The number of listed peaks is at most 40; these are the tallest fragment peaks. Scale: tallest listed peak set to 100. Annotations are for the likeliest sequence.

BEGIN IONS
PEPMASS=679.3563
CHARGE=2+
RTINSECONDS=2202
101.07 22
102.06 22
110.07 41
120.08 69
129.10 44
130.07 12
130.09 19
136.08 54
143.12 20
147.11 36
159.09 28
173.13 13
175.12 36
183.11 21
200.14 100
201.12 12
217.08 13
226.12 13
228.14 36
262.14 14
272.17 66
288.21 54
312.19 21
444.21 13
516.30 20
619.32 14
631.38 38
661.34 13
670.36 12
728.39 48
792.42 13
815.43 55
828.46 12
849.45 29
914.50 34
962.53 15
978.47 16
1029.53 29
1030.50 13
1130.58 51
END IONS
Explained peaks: 200.14 a2+, 815.43 y7+, 288.21 y2+, 1130.58 y10+, 728.39 y6+, 175.12 y1+, 228.14 b2+, 914.50 y8+, 1029.53 y9+, 444.21 b4+, 670.36 precursor-H2O++
Rank 1: NLTDVSPDLDIR
Match probability: 0.99
Calculated monoisotopic mass: 1356.6885 Da
Error: +7.0 ppm
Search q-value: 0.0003
From protein: Nesprin-2 (SYNE2, Q8WXH0)
Location: 836-847

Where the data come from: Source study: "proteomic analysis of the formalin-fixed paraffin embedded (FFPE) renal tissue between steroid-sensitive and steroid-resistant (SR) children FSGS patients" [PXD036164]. The sample was obtained from Homo sapiens. Sample details: material: kidney biopsy, formalin-fixed paraffin-embedded; clinical group: focal segmental glomerulosclerosis (children). Protease: trypsin. Instrument: Q Exactive HF (fragmentation by HCD).